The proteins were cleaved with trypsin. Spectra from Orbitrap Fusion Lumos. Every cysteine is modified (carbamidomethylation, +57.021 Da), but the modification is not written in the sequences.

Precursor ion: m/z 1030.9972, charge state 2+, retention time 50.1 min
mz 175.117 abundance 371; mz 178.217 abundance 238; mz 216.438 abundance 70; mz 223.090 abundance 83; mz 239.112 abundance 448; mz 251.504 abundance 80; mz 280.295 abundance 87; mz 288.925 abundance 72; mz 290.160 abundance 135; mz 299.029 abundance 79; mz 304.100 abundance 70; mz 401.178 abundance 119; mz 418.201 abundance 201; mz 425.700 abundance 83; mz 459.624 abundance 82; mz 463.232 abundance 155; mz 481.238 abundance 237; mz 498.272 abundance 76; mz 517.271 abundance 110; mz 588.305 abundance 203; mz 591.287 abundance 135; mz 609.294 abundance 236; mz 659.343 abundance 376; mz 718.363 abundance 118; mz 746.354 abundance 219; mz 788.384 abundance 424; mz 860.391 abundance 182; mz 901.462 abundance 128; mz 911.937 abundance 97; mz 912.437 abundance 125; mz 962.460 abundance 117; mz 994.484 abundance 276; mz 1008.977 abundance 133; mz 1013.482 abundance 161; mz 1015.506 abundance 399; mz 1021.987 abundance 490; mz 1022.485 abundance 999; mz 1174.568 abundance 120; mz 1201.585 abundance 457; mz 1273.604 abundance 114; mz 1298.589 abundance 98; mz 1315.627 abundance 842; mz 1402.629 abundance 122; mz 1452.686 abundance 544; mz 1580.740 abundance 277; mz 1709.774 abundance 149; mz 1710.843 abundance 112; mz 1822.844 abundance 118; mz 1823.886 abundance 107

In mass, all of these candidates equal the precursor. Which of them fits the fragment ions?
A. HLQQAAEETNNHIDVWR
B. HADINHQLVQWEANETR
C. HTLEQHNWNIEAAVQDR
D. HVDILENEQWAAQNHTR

C, sequence HTLEQHNWNIEAAVQDR.

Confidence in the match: very high
Peak annotations: 175.117 y_1, 239.112 b_2, 401.178 y_3-NH3, 418.201 y_3, 463.232 b_4-H2O, 481.238 b_4, 517.271 y_4, 588.305 y_5, 591.287 b_5-H2O, 609.294 b_5, 659.343 y_6, 746.354 b_6, 788.384 y_7, 860.391 b_7, 901.462 y_8, 911.937 y_15^2+, 912.437 y_15^2+ 13C, 962.460 y_16^2+, 1015.506 y_9, 1021.987 precursor-H2O^2+, 1022.485 precursor-NH3^2+, 1201.585 y_10, 1273.604 b_10, 1298.589 y_11-NH3, 1315.627 y_11, 1402.629 b_11, 1452.686 y_12, 1580.740 y_13, 1709.774 y_14